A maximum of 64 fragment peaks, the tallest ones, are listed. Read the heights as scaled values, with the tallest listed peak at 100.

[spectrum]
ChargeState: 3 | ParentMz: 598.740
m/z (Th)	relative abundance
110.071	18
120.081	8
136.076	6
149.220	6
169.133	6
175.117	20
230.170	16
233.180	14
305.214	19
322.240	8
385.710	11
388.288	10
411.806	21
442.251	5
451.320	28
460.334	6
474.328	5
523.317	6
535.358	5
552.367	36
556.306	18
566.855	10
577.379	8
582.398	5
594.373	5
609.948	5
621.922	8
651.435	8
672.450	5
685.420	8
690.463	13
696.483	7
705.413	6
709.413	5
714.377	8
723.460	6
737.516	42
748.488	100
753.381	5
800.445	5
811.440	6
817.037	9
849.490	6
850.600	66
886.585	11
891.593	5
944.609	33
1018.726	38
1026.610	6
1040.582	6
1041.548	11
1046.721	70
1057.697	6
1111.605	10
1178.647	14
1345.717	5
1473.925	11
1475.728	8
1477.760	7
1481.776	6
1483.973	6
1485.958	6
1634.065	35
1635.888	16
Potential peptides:
- [TMTpro]-K[TMTpro]IPVPVTK[TMTpro] - 0.99
Molecular formula: C66[13C]21H151N13[15N]6O19
Calculated mass: 1793.1960 Da
Matched intensity: 50%
Cleavages seen: 7 of 7
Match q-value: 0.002
Organism: Mus musculus
Specificity: one end was not made by the enzyme
Order not fixed by the main ion series: none
Peak annotations:
y(4): 748.49
b(4): 1046.72
b(2): 850.60
b(1): 737.52
a(4): 1018.73
y(2): 552.37
y(6): 944.61
y(1): 451.32
cleaved tag: 305.21
y(3): 651.44
b(6)^2+: 621.92
y(7): 1057.70
b(7)^2+: 672.45
b(3)^2+: 474.33

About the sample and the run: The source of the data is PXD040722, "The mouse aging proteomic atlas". Sample from Mus musculus. Experimental condition: strain: C57BL/6J; genotype: wild type; mixed in run: ages 6, 15, 24 and 30 months. Cleaved with trypsin. Spectrometer: Orbitrap Fusion Lumos.